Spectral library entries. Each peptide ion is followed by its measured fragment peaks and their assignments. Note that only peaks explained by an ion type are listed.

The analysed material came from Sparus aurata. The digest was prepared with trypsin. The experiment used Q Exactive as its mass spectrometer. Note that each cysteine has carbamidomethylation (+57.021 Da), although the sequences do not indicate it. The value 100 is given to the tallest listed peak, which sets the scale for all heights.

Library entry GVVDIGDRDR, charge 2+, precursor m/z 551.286
86.097: 43 imm L/I
112.087: 11 imm R-NH3
129.102: 45 a_2+
157.097: 27 b_2+
158.092: 4 y_1-NH3+
175.118: 42 y_1+
187.107: 4 internal-VD-CO
215.102: 5 internal-VD
256.164: 6 b_3+
272.135: 4 y_2-H2O+
290.145: 4 y_2+
309.650: 4 y_5++
357.188: 2 y_6-H2O++
357.678: 3 y_6-NH3++
366.192: 100 y_6++
371.191: 9 b_4+
423.705: 5 y_7++
428.236: 6 y_3-H2O+
429.217: 3 y_3-NH3+
444.181: 3 internal-GDRD
446.245: 7 y_3+
473.239: 14 y_8++
542.279: 5 p-H2O++
601.266: 17 y_5-NH3+
618.293: 4 y_5+
714.351: 7 y_6-NH3+
829.377: 10 y_7-NH3+
846.403: 4 y_7+
927.449: 13 b_9+
945.462: 5 y_8+
Confidence: confident

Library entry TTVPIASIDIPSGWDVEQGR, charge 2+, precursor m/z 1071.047
183.149: 20 internal-PI-CO
185.092: 11 b_2-H2O+
211.144: 15 internal-PI
282.182: 19 internal-PIA
284.161: 6 b_3-H2O+
360.198: 8 y_3+
369.214: 7 internal-PIAS
381.250: 5 internal-VPIA
489.242: 9 y_4+
588.310: 13 y_5+
597.325: 26 internal-PIASID
889.422: 6 y_7+
1130.524: 100 y_10+
1243.603: 22 y_11+
1358.642: 38 y_12+
1471.720: 11 y_13+
1558.750: 18 y_14+
1629.786: 15 y_15+
1839.928: 13 y_17+
Confidence: confident